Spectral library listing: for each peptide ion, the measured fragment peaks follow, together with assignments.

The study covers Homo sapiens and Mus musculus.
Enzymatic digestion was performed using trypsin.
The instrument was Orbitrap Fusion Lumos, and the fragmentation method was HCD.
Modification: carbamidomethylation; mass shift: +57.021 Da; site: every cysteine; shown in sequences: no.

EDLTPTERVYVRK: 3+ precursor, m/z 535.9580
147.113, int 1 (y1) | 178.274, int 1 | 181.061, int 2
187.144, int 2 (LT-CO internal) | 199.071, int 2 | 215.139, int 3 (LT internal)
217.082, int 2 (a2) | 227.066, int 4 (b2-H2O) | 245.077, int 5 (b2)
294.145, int 2 | 312.156, int 3 | 326.135, int 1
340.151, int 5 (b3-H2O) | 358.161, int 1 (b3) | 379.697, int 1
383.225, int 8 | 395.193, int 2 | 410.762, int 1 (y6²⁺)
413.203, int 2 | 416.907, int 2 (y10³⁺) | 423.188, int 4
441.198, int 13 (b4-H2O) | 479.258, int 2 | 481.252, int 1
501.280, int 2 | 510.286, int 22 | 523.951, int 4
525.807, int 5 (y8²⁺) | 526.531, int 1 | 526.779, int 4
538.797, int 1 | 560.809, int 5 | 565.329, int 4 (y9-H2O²⁺)
565.822, int 6 (y9-NH3²⁺) | 574.333, int 100 (y9²⁺) | 602.344, int 2
602.844, int 4 | 616.347, int 1 (y10-NH3²⁺) | 617.351, int 4
624.857, int 26 (y10²⁺) | 672.393, int 1 (y11-H2O²⁺) | 674.864, int 1
681.399, int 16 (y11²⁺) | 726.414, int 3 | 727.417, int 4
738.912, int 6 (y12²⁺) | 758.386, int 1 | 856.459, int 2
Probability correct: 0.99

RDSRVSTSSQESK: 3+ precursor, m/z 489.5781
147.113, int 11 (y1) | 156.077, int 1 | 178.275, int 7
189.087, int 1 (ST internal) | 198.124, int 1 | 199.108, int 2
213.088, int 1 | 216.134, int 8 (y2-H2O) | 217.118, int 2 (y2-NH3)
230.114, int 2 | 234.145, int 38 (y2) | 255.109, int 1 (b2-NH3)
258.138, int 3 (b4²⁺) | 260.198, int 1 | 272.136, int 16 (b2)
319.834, int 2 | 345.177, int 4 (y3-H2O) | 363.188, int 4 (y3)
367.686, int 1 | 370.197, int 1 | 371.513, int 83
401.712, int 2 (b7²⁺) | 406.527, int 2 | 436.223, int 1 (b8-H2O²⁺)
440.877, int 1 | 445.227, int 5 (b8²⁺) | 469.895, int 3
471.294, int 3 | 471.897, int 2 | 472.277, int 4
472.480, int 1 | 474.747, int 3 | 474.903, int 3
477.571, int 4 | 477.902, int 4 | 479.574, int 3
479.739, int 5 (b9-H2O²⁺) | 483.535, int 1 | 483.575, int 22 (precursor-H2O³⁺)
483.906, int 25 (precursor-NH3³⁺) | 497.257, int 9 (b4-H2O) | 498.240, int 3 (b4-NH3)
530.764, int 1 | 535.254, int 1 | 537.766, int 1
538.776, int 12 | 543.769, int 3 (b10-H2O²⁺) | 544.262, int 3 (b10-NH3²⁺)
552.773, int 34 (b10²⁺) | 556.766, int 2 | 561.287, int 1
561.781, int 2 | 578.277, int 2 (y5) | 594.784, int 3
597.311, int 3 (b5-NH3) | 598.299, int 21 (y11²⁺) | 603.297, int 40
608.289, int 3 (b11-H2O²⁺) | 608.782, int 6 (b11-NH3²⁺) | 617.294, int 100 (b11²⁺)
617.737, int 1 | 626.302, int 2 | 635.382, int 1
637.805, int 3 | 638.304, int 4 | 639.318, int 1
643.300, int 1 | 645.805, int 3 | 646.812, int 8 (y12-H2O²⁺)
651.805, int 7 (b12-H2O²⁺) | 652.797, int 1 | 655.812, int 3 (y12²⁺)
660.810, int 28 (b12²⁺) | 665.310, int 3 (y6) | 669.324, int 2
669.816, int 16 | 684.343, int 1 (b6-NH3) | 704.339, int 5
766.358, int 3 (y7) | 853.386, int 2 (y8) | 934.454, int 2 (y9-H2O)
952.458, int 1 (y9) | 959.451, int 1 (b9-NH3) | 962.451, int 3
1049.487, int 2
Probability correct: 0.99

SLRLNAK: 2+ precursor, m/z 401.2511
147.113, int 44 (y1) | 171.149, int 15 | 173.129, int 39 (a2)
178.278, int 4 | 199.144, int 4 | 200.140, int 6 (y2-H2O)
201.124, int 8 (b2) | 218.150, int 20 (y2) | 228.135, int 2 (LN internal)
250.094, int 2 | 253.167, int 3 | 255.165, int 2
258.175, int 2 | 264.188, int 2 | 268.105, int 3
270.169, int 4 | 272.172, int 5 | 273.175, int 6
284.167, int 2 (b5-NH3²⁺) | 292.680, int 7 (b5²⁺) | 305.688, int 7
314.201, int 4 | 315.167, int 3 (y3-NH3) | 319.685, int 2 (b6-NH3²⁺)
322.222, int 2 | 322.696, int 2 | 328.198, int 2 (b6²⁺)
329.230, int 2 (a3) | 332.193, int 4 (y3) | 336.191, int 2
340.198, int 6 (b3-NH3) | 349.222, int 2 (y6-NH3²⁺) | 351.238, int 3
357.224, int 23 (b3) | 357.735, int 3 (y6²⁺) | 358.253, int 15
361.221, int 2 | 367.210, int 3 | 379.708, int 2
381.189, int 2 | 383.733, int 5 | 386.246, int 3
387.218, int 3 | 392.246, int 5 (precursor-H2O²⁺) | 392.738, int 17 (precursor-NH3²⁺)
409.220, int 3 | 420.228, int 2 | 442.314, int 5 (a4)
442.734, int 3 | 445.278, int 7 (y4) | 451.246, int 2
451.265, int 3 | 453.283, int 3 (b4-NH3) | 456.257, int 3
469.569, int 2 | 469.901, int 2 | 470.309, int 11 (b4)
473.284, int 2 | 474.304, int 4 | 475.573, int 29
475.907, int 21 | 481.577, int 6 | 481.911, int 4
487.336, int 7 | 497.320, int 2 (LRLN internal) | 497.776, int 2
498.272, int 2 | 506.781, int 4 | 513.353, int 2
515.295, int 4 | 525.277, int 2 | 533.313, int 2
536.275, int 2 | 539.331, int 4 | 540.362, int 2
555.362, int 5 | 556.358, int 15 (a5) | 566.341, int 6 (b5-H2O)
567.326, int 8 (b5-NH3) | 573.373, int 2 | 583.368, int 4
584.312, int 2 | 584.352, int 100 (b5) | 585.348, int 13
592.817, int 3 | 601.378, int 14 (y5) | 602.398, int 26
626.435, int 4 | 627.394, int 96 (a6) | 637.378, int 4 (b6-H2O)
638.363, int 7 (b6-NH3) | 654.429, int 4 | 655.389, int 55 (b6)
672.416, int 15 | 673.400, int 37 | 685.438, int 3
697.436, int 4 (y6-NH3) | 701.467, int 15 | 713.431, int 4
714.461, int 4 (y6)
Probability correct: 0.99

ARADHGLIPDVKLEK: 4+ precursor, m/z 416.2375
143.118, int 2 | 147.113, int 19 (y1) | 155.082, int 15
172.108, int 3 | 178.278, int 2 | 183.149, int 4
187.108, int 17 | 197.165, int 9 | 211.144, int 3
213.087, int 11 | 215.139, int 2 | 224.176, int 6
225.160, int 2 | 228.171, int 2 | 240.171, int 17
242.187, int 4 | 243.134, int 2 | 244.166, int 4
250.658, int 3 (y4-NH3²⁺) | 257.198, int 3 | 258.145, int 4 (y2-H2O)
259.171, int 3 (y4²⁺) | 262.141, int 14 | 267.182, int 8
268.166, int 12 | 273.661, int 3 | 276.138, int 9 (b5²⁺)
276.156, int 5 (y2) | 278.154, int 3 | 285.193, int 8
290.652, int 4 | 304.649, int 36 (b6²⁺) | 308.706, int 27 (y5²⁺)
309.685, int 20 | 312.156, int 3 (PDV internal) | 326.172, int 2 (IPD internal)
330.203, int 2 | 335.175, int 15 | 337.172, int 3
337.224, int 3 | 341.219, int 4 | 347.194, int 20
352.186, int 3 (b7-H2O²⁺) | 361.191, int 40 (b7²⁺) | 365.219, int 4
372.214, int 2 (y3-NH3) | 373.188, int 5 | 385.738, int 6
389.240, int 20 (y3) | 394.251, int 16 | 398.236, int 4
398.732, int 3 | 399.206, int 2 | 399.228, int 2
400.210, int 3 | 403.736, int 11 | 407.241, int 100
414.210, int 10 (b4) | 448.259, int 9 | 449.262, int 10
450.259, int 4 | 450.308, int 3 | 451.267, int 4
451.311, int 3 | 460.265, int 2 | 472.260, int 3
478.303, int 3 | 479.306, int 3 | 486.263, int 2
496.301, int 7 | 499.325, int 3 (y4-H2O) | 517.335, int 17 (y4)
521.309, int 4 | 523.773, int 7 (b10²⁺) | 528.304, int 3
535.324, int 3 | 545.312, int 37 | 546.315, int 74
551.271, int 3 (b5) | 553.337, int 2 (PDVKL internal) | 591.370, int 4
608.290, int 10 (b6) | 615.408, int 3 | 616.403, int 3 (y5)
618.361, int 22 | 639.373, int 3 | 641.388, int 4
658.396, int 9 | 659.399, int 36 | 667.368, int 6
682.377, int 2 (y12²⁺) | 685.380, int 3 (b13-NH3²⁺) | 693.379, int 5 (a7)
721.374, int 19 (b7) | 731.429, int 3 (y6) | 800.404, int 3
806.463, int 5 (a8) | 828.482, int 8 (y7) | 834.458, int 12 (b8)
1046.536, int 2 (b10)
Probability correct: 0.99

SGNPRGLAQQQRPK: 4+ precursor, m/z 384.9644
145.061, int 31 (b2) | 147.113, int 29 (y1) | 149.045, int 18
155.045, int 19 | 156.077, int 18 | 167.055, int 12
172.072, int 25 | 174.059, int 28 | 178.276, int 83
178.285, int 12 | 197.079, int 11 | 198.640, int 18
200.103, int 11 | 209.103, int 14 | 221.085, int 40
225.043, int 52 | 234.158, int 13 | 239.095, int 25
239.115, int 9 | 244.166, int 34 (y2) | 247.148, int 9
254.162, int 17 | 255.661, int 12 | 272.172, int 9
281.051, int 9 | 282.134, int 9 | 284.171, int 9
285.168, int 9 | 295.103, int 35 | 299.062, int 16
311.165, int 22 | 313.113, int 9 | 319.690, int 10
320.183, int 10 (y5-NH3²⁺) | 327.689, int 9 | 328.210, int 9
367.708, int 13 | 375.206, int 18 | 375.699, int 12
378.199, int 18 | 379.947, int 17 | 380.199, int 14
396.272, int 17 | 400.233, int 12 | 400.267, int 43 (y3)
400.293, int 9 | 409.226, int 11 | 410.723, int 11
418.231, int 32 | 424.268, int 30 (PRGL internal) | 425.225, int 14 (GNPR internal)
426.918, int 10 (y11³⁺) | 428.244, int 15 (y7²⁺) | 467.311, int 12
483.940, int 11 (y13³⁺) | 489.232, int 20 | 495.304, int 40 (PRGLA internal)
497.024, int 8 | 506.595, int 12 | 508.770, int 9
510.316, int 26 (y4-H2O) | 511.301, int 14 (y4-NH3) | 512.332, int 10
518.295, int 13 | 528.286, int 15 | 528.326, int 93 (y4)
537.025, int 9 | 538.311, int 23 | 567.336, int 10
570.114, int 9 | 575.825, int 11 | 578.305, int 16
583.251, int 11 | 595.329, int 16 | 603.830, int 9
609.346, int 24 | 621.349, int 9 | 622.330, int 11
622.848, int 17 | 623.360, int 34 (PRGLAQ internal) | 631.361, int 46 (y11-NH3²⁺)
638.375, int 31 | 639.360, int 56 (y5-NH3) | 639.874, int 35 (y11²⁺)
641.408, int 10 | 649.347, int 10 | 656.384, int 100 (y5)
661.362, int 11 | 666.369, int 47 | 670.288, int 38
683.396, int 10 | 733.365, int 9 | 737.405, int 12
749.403, int 11 | 750.389, int 35 | 766.431, int 9
767.418, int 43 (y6-NH3) | 784.443, int 26 (y6) | 794.430, int 24
855.482, int 12 (y7)
Probability correct: 0.99